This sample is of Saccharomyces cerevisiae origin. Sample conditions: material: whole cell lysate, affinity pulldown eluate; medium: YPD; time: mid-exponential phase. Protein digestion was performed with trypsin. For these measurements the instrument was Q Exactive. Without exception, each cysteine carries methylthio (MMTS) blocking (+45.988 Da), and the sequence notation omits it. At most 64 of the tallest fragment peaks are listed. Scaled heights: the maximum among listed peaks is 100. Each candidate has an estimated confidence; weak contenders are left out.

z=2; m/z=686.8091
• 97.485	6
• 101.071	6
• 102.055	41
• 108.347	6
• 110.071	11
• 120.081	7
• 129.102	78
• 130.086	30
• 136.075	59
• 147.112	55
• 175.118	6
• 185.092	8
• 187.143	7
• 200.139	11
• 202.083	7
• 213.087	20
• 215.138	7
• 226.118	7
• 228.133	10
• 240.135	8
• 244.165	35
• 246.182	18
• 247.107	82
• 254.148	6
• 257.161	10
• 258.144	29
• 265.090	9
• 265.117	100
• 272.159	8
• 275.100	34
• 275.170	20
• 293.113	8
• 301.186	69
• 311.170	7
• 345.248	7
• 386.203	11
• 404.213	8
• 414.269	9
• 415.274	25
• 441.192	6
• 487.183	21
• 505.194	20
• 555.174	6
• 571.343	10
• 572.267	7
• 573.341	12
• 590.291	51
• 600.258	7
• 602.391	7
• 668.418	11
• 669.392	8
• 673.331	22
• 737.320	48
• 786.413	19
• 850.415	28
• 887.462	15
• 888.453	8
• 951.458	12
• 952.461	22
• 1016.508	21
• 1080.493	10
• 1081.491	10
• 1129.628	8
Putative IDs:
1) EYETLM(ox)WEQK, probability 0.99
Intensity explained: 58%
Bond coverage: 8 of 9
Order not shown by the fragments: E1-Y2
Labelled peaks: 101.07 -> imm Q | 102.06 -> a1 | 129.10 -> y1-H2O | 130.09 -> y1-NH3 | 136.08 -> imm Y | 147.11 -> y1 | 187.14 -> internal TL-CO | 215.14 -> internal TL | 257.16 -> y2-H2O | 258.14 -> y2-NH3 | 265.12 -> a2 | 275.10 -> b2-H2O | 275.17 -> y2 | 293.11 -> b2 | 386.20 -> y3-H2O | 404.21 -> y3 | 505.19 -> b4-H2O | 590.29 -> y4 | 673.33 -> y5-CH4SO | 737.32 -> y5 | 786.41 -> y6-CH4SO | 850.42 -> y6 | 887.46 -> y7-CH4SO | 951.46 -> y7 | 1080.49 -> y8 | 1081.49 -> y8 isotope